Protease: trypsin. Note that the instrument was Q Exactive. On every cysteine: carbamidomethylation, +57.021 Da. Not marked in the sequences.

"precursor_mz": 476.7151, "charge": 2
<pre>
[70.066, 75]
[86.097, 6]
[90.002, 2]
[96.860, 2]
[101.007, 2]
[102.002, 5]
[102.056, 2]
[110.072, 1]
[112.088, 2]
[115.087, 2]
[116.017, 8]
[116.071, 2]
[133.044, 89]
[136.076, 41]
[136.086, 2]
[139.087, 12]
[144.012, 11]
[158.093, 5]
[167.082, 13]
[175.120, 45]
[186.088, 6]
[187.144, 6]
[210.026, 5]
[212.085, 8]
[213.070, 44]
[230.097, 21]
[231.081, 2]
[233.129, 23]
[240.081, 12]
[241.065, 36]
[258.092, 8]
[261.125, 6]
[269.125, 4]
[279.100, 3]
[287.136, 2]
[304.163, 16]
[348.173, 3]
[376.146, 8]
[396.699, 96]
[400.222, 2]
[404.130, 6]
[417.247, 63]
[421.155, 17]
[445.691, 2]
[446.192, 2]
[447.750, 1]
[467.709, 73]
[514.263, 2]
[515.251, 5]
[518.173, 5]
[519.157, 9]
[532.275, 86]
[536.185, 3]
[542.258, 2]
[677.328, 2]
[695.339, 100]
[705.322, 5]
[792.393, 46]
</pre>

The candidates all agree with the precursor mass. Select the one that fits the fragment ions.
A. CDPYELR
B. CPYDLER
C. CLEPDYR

(B)

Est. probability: 0.99
Matched peaks: [(70.066, "imm. P"), (86.097, "imm. L/I"), (102.056, "imm. E"), (112.088, "imm. R-NH3"), (133.044, "a1"), (136.076, "imm. Y"), (158.093, "y1-NH3"), (175.120, "y1"), (230.097, "a2"), (233.129, "PY-CO internal"), (240.081, "b2-H2O"), (258.092, "b2"), (261.125, "PY internal"), (279.100, "YD internal"), (287.136, "y2-NH3"), (304.163, "y2"), (348.173, "y5++"), (396.699, "y6++"), (400.222, "y3-NH3"), (417.247, "y3"), (421.155, "b3"), (467.709, "precursor-H2O++"), (514.263, "y4-H2O"), (515.251, "y4-NH3"), (518.173, "b4-H2O"), (532.275, "y4"), (536.185, "b4"), (677.328, "y5-H2O"), (695.339, "y5"), (792.393, "y6")]